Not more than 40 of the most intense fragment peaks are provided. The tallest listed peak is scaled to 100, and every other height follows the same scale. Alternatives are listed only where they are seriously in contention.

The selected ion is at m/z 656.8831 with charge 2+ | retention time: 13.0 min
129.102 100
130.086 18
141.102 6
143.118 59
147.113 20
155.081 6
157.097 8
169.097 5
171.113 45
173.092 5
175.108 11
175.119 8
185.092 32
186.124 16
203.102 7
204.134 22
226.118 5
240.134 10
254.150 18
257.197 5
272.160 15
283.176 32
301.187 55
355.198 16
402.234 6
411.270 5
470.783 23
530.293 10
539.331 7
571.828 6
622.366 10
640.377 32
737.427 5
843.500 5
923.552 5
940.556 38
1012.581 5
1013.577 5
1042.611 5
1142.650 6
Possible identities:
* AVTTPGKKGATPGK (near certain, 99%)
Modifications: none
Molecular formula: C57H101N17O18
Calculated mass: 1311.7510 Da
Backbone bonds with an ion: 9 of 13
Protein: Nucleolin (NCL, P19338)
Taxon: Homo sapiens
Measured neutral mass: 1311.752 Da
Residues the ladder does not order: A1-V2, G6-K8, G9-A10
Labelled peaks: 129.102: y1-H2O; 130.086: y1-NH3; 143.118: a2; 147.113: y1; 155.081: internal PG; 171.113: b2; 173.092: internal AT; 175.108: internal TT-CO; 185.092: internal TT-H2O; 186.124: y2-H2O; 203.102: internal TT; 204.134: y2; 254.150: b3-H2O; 257.197: internal KK; 272.160: b3; 283.176: y3-H2O; 301.187: y3; 355.198: b4-H2O; 402.234: y4; 411.270: internal PGKK; 470.783: y10^2+; 530.293: y6; 539.331: internal PGKKGA; 571.828: y12^2+; 640.377: y7-H2O; 843.500: y9; 940.556: y10; 1012.581: b11; 1013.577: b11 13C; 1142.650: y12

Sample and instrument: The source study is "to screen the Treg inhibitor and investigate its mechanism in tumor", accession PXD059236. Taxonomy: Homo sapiens. 293T-RUNX1-Clu-Myc cells pretreated with MG132 (5 µM, 1 h), then Lac for 6 h; anti-RUNX1 or IgG immunoprecipitation, SDS-PAGE with silver staining, gel strips cut into 2 mm slices, in-gel digestion; Orbitrap Fusion Lumos LC-MS/MS. Proteolysis was carried out with trypsin. Run on Orbitrap Fusion Lumos, fragmented with HCD.